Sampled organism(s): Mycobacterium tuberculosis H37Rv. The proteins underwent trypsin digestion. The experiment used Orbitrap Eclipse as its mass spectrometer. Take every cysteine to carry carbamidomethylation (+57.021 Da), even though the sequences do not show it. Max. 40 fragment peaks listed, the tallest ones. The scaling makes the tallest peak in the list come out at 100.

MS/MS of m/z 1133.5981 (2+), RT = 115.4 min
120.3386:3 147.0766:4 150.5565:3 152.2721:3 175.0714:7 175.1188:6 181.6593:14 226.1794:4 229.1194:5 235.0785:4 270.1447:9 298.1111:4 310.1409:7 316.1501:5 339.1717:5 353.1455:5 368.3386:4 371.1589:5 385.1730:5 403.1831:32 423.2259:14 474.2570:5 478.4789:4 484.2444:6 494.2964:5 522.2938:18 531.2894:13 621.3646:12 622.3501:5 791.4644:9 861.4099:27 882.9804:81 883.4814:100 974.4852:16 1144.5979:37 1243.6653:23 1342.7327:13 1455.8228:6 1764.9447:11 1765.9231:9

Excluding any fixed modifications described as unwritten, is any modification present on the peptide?
Modifications to report: none.

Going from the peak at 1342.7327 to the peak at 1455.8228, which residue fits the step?
The observed gap, 113.0901, agrees with the residue mass of leucine or isoleucine (L/I), 113.0841.

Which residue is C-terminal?
Arginine [R].

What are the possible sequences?
SSIDVPPDLVVGLLGSADENLR
Est. probability: 0.99

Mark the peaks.
y1 175.1188
y4 531.2894
y8 861.4099
y9 974.4852
y11 1144.5979
y12 1243.6653
y13 1342.7327
y14 1455.8228
y17 1764.9447
y17^2 882.9804
b2 175.0714
b4 403.1831
b3-H2O 270.1447
b4-H2O 385.1730
b5-H2O 484.2444
a2 147.0766
int. ID 229.1194
int. PPD 310.1409
int. SID 316.1501
int. PPDL 423.2259
int. PPDLV 522.2938
int. PPDLVV 621.3646
y17^2 M+1 883.4814

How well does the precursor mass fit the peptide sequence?
With a calculated m/z of 1133.5999, the error comes to -1.6 ppm.

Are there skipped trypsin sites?
Zero.

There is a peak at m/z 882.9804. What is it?
That peak, m/z 882.9804, is y17^2: the last 17 residues (PPDLVVGLLGSADENLR), charge 2+.